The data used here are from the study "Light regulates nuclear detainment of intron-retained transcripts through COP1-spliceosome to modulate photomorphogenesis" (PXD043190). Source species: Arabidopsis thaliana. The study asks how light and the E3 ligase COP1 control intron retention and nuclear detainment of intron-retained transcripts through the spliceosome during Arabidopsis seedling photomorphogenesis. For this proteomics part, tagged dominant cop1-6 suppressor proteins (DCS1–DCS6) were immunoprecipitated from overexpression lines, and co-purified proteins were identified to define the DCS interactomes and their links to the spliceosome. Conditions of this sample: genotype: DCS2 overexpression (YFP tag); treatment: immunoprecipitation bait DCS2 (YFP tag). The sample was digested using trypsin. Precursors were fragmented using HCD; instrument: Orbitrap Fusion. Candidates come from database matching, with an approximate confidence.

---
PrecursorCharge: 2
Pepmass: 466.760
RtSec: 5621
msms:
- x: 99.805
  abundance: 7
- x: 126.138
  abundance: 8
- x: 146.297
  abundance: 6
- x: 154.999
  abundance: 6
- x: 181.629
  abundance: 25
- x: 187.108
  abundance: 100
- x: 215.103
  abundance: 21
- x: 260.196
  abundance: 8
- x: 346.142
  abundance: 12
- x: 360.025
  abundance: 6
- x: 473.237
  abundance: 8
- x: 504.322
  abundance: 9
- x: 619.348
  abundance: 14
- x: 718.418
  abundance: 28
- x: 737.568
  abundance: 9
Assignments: [(260.20, "y2"), (504.32, "y4"), (619.35, "y5"), (718.42, "y6"), (215.10, "b2"), (187.11, "a2"), (346.14, "int VDM")]
Leading candidate: DVVDMLLK
Conf.: 98%
PTMs: none | Theoretical neutral mass: 931.5049 Da | Matched intensity: 72% | Backbone bonds with an ion: 4 of 7 | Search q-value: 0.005 | Organism: Arabidopsis thaliana